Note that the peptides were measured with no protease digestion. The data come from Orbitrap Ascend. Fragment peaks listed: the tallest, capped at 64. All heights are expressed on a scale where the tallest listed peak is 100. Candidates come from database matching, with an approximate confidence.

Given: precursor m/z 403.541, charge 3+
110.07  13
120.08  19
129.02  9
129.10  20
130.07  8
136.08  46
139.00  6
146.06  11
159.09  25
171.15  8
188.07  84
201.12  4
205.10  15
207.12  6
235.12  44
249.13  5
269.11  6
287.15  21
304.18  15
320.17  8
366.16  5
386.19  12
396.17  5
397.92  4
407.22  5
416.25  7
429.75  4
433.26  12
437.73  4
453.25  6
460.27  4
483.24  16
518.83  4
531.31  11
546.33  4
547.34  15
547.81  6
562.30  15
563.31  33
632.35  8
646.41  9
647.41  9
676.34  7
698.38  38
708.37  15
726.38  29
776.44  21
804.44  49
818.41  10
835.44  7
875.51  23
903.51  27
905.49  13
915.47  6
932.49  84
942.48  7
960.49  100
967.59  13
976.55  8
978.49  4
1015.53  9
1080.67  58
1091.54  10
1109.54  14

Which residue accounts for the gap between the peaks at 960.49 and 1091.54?
The match is methionine (M): gap 131.05, residue mass 131.04.

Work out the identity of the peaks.
y2 +MV 249.13; y3 +H 386.19; y4 +P 483.24; b2 +FR 304.18; b4 +MK 563.31; b5 +Y 726.38; b7 +PH 960.49; b8 +M 1091.54; b2-NH3 287.15; b5-H2O 708.37; b7-H2O 942.48; a3 407.22; a5 698.38; a7 932.49; int(PHM) 366.16; int(RMK) 416.25; H immonium 110.07; F immonium 120.08; Y immonium 136.08

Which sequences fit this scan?
FRMKYPHMV
Estimated confidence: 0.99
Looks chimeric with: RYLEVMRKL/3 at m/z 403.24, with b2 320.17; b3 433.26; y4 547.34; b4 562.30; y5 646.41